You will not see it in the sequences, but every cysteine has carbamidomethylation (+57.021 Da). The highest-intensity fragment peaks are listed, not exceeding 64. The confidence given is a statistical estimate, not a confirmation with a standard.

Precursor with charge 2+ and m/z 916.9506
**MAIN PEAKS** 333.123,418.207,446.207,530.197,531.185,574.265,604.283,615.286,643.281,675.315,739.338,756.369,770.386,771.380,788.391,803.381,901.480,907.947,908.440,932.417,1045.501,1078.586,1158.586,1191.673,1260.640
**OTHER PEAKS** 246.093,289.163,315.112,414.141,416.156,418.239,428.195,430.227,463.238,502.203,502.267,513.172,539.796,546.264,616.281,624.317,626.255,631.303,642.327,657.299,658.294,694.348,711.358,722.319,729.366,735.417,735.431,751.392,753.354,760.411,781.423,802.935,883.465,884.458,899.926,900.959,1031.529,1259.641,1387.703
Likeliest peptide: MNSLQTIIEQAWENR
Est. probability: 99%
Molecular formula: C78H125N23O26S | Calculated monoisotopic mass: 1831.8887 Da | Precursor mass error: -1.1 ppm
Explained peaks:
m/z 289.163: y(2)
m/z 418.207: y(3)
m/z 604.283: y(4)
m/z 803.381: y(6)
m/z 932.417: y(7)
m/z 1045.501: y(8)
m/z 1259.641: y(10)
m/z 1387.703: y(11)
m/z 694.348: y(11)^2
m/z 246.093: b(2)
m/z 333.123: b(3)
m/z 446.207: b(4)
m/z 574.265: b(5)
m/z 675.315: b(6)
m/z 788.391: b(7)
m/z 901.480: b(8)
m/z 1158.586: b(10)
m/z 315.112: b(3)-H2O
m/z 428.195: b(4)-H2O
m/z 657.299: b(6)-H2O
m/z 658.294: b(6)-NH3
m/z 770.386: b(7)-H2O
m/z 771.380: b(7)-NH3
m/z 883.465: b(8)-H2O
m/z 884.458: b(8)-NH3
m/z 907.947: p-H2O^2
m/z 908.440: p-NH3^2
m/z 430.227: internal SLQT
m/z 1260.640: y(10) iso1
Apparently also in the isolation window: DNWNILPSLSYIGVSR/2 at m/z 917.47, with b(3) 416.156, y(4) 418.239, b(4) 530.197, b(5) 643.281, b(6) 756.369, y(7) 781.423, y(10) 1078.586, y(11) 1191.673

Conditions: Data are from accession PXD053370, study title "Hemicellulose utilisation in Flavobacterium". The sample was taken from Flavobacterium sp. F52. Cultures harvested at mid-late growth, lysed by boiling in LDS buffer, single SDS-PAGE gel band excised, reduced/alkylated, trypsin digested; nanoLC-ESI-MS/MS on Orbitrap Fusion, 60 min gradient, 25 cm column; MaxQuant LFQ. Experimental condition: material: whole cells; medium: minimal A medium with glucose. Digest: trypsin. Spectra from Orbitrap Fusion.